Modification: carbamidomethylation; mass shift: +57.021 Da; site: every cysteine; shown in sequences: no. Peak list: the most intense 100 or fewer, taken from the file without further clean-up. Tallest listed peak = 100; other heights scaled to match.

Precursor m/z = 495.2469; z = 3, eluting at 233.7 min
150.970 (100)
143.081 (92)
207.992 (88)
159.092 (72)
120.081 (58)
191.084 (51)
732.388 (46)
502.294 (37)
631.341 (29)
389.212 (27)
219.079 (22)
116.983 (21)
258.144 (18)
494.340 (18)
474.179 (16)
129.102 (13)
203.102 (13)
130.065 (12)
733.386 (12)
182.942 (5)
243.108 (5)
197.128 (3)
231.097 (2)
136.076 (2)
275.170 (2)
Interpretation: SMWSFLTELNQK [0.99]
Chemical formula: C67H102N16O20S
Calculated monoisotopic mass: 1482.7177 Da
Protein: ABC transporter-ATP binding subunit (yadG, Q88LN4)
Protein positions: 174-185
Species: Pseudomonas putida
Residues whose order the peaks leave open: S1-M2, W3-L6, Q11-K12
What each peak is:
* 120.081 = immonium F
* 129.102 = y1-H2O+
* 159.092 = immonium W
* 191.084 = a2+
* 203.102 = internal-TE-CO
* 219.079 = b2+
* 231.097 = internal-TE
* 243.108 = internal-NQ
* 258.144 = y2-NH3+
* 275.170 = y2+
* 389.212 = y3+
* 474.179 = b4-H2O+
* 502.294 = y4+
* 631.341 = y5+
* 732.388 = y6+
* 733.386 = y6+ isotope

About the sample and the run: organism=Pseudomonas putida KT2440. Recorded for this sample: strain: PaW85 (KT2440 isogenic); material: whole cells; genotype: truA deletion; medium: M9 glucose + casamino acids; time: mid-log phase. The sample was digested using trypsin. MS used: LTQ Orbitrap XL.